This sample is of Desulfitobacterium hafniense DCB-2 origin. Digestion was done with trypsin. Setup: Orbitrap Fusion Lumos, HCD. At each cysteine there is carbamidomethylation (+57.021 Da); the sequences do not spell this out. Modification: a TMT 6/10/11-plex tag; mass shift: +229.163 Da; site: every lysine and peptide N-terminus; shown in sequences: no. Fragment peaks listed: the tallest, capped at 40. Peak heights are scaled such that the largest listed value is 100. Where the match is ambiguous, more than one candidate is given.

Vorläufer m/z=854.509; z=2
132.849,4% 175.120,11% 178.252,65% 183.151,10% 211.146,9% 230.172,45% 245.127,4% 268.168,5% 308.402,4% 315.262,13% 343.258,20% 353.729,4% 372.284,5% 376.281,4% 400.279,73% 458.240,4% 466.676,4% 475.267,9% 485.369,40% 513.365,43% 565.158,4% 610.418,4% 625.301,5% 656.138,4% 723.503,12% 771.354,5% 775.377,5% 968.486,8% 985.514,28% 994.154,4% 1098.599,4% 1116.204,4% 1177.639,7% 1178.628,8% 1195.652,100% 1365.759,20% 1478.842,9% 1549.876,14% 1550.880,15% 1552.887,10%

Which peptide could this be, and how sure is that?
LGIPLPLGNENVSR
Certainty: very high

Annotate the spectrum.
175.12 (y1) | 183.15 (int(IP-28)) | 211.15 (int(IP)) | 230.17 (intact tag) | 245.13 (y2-17) | 268.17 (int(GIP)) | 315.26 (a1) | 343.26 (b1) | 372.28 (a2) | 400.28 (b2) | 458.24 (y4-17) | 475.27 (y4) | 485.37 (a3) | 513.37 (b3) | 610.42 (b4) | 625.30 (int(PLGNEN)) | 723.50 (b5) | 775.38 (y7) | 968.49 (y9-17) | 985.51 (y9) | 1098.60 (y10) | 1177.64 (y11-18) | 1178.63 (y11-17) | 1195.65 (y11) | 1365.76 (y13)

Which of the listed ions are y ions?
y1, y4, y7, y9, y10, y11 and y13.

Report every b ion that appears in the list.
b1, b2, b3, b4 and b5.